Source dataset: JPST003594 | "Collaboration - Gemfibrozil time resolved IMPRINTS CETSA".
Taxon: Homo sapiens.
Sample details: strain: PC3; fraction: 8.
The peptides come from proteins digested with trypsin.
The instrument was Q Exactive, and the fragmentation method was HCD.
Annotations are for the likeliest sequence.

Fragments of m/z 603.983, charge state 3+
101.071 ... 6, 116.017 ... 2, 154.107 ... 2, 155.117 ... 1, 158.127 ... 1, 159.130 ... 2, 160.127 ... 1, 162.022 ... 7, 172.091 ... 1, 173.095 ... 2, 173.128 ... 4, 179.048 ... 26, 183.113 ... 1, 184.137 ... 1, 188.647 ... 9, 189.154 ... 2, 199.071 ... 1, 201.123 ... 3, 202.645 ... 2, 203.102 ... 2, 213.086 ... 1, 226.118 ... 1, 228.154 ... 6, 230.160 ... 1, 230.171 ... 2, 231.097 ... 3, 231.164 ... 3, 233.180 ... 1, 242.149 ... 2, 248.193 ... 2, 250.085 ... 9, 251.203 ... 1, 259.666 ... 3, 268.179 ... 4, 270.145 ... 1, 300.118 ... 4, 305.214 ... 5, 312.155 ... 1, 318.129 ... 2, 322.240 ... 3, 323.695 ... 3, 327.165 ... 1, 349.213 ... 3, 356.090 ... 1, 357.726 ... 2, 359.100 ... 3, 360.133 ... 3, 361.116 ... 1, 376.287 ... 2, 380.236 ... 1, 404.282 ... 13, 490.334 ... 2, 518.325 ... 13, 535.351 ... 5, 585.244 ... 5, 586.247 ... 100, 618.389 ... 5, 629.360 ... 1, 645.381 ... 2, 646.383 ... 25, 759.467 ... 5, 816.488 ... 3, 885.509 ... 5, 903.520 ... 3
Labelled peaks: 101.071 (imm. Q); 179.048 (y1); 250.085 (y2); 300.118 (TES-H2O internal); 305.214 (tag ion); 318.129 (TES internal); 360.133 (y3-H2O); 361.116 (y3-NH3); 376.287 (a1); 404.282 (b1); 490.334 (a2); 518.325 (b2); 618.389 (a3); 629.360 (b3-NH3); 646.383 (b3); 759.467 (b4); 816.488 (b5); 885.509 (b6-H2O); 903.520 (b6)
Peptide call: [TMTpro]-VNQIGSVTESLQAC[Carbamidomethyl]
Posterior probability: 0.50
Next best: [TMTpro]-VNQIGSVTESIQAC[Carbamidomethyl] (0.50)
The sequence fits with Ile and with Leu.